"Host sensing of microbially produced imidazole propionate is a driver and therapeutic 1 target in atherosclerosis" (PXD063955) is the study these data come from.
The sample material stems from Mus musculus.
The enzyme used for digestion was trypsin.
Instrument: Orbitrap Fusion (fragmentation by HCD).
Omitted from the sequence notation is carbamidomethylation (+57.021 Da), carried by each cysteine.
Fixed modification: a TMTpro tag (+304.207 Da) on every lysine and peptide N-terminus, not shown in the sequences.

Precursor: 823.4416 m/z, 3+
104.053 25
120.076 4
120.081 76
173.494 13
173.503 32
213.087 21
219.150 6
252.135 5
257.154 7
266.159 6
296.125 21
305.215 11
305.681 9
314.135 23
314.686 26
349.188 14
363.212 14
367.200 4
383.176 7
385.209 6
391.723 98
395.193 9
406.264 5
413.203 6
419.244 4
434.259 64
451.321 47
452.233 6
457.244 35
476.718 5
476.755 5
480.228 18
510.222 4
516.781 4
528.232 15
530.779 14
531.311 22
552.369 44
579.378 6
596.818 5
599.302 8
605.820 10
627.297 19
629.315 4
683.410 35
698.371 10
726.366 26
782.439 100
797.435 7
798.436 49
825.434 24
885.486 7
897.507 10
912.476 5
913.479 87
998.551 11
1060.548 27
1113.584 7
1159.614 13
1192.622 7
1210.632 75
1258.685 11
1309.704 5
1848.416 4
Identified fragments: 451.321: y1 +K, 552.369: y2 +T, 683.410: y3 +M, 798.436: y4 +D, 897.507: y5 +V, 998.551: y6 +T, 1113.584: y7 +D, 1210.632: y8 +P, 605.820: y8(2+), 1309.704: y9 +V, 434.259: b1 +E, 531.311: b2 +P, 782.439: b5 +PPG, 913.479: b6 +M, 1060.548: b7 +F, 1159.614: b8 +V, 1258.685: b9 +V, 1192.622: y8-H2O, 596.818: y8-H2O(2+), 912.476: y14-NH3(2+), 406.264: a1, 885.486: a6, 213.087: internal PD, 252.135: internal PPG, 296.125: internal PDT-H2O, 314.135: internal PDT, 349.188: internal PPPG, 383.176: internal PPGM, 413.203: internal VPDT, 480.228: internal PPPGM, 528.232: internal PDTVD, 627.297: internal PPPGMF, 629.315: internal PPGMFV, 104.053: imm M, 120.081: imm F, 305.215: tag ion
First choice: EPPPGMFVVPDTVDMTK (0.99)
Chemical formula: C99[13C]14H180N20[15N]4O32S2; Calculated monoisotopic mass: 2467.2988 Da; Precursor error: +1.7 ppm; Backbone bonds with an ion: 14 of 16; Taxon: Mus musculus; Neutral mass: 2467.303 Da; Order not shown by the fragments: P3-G5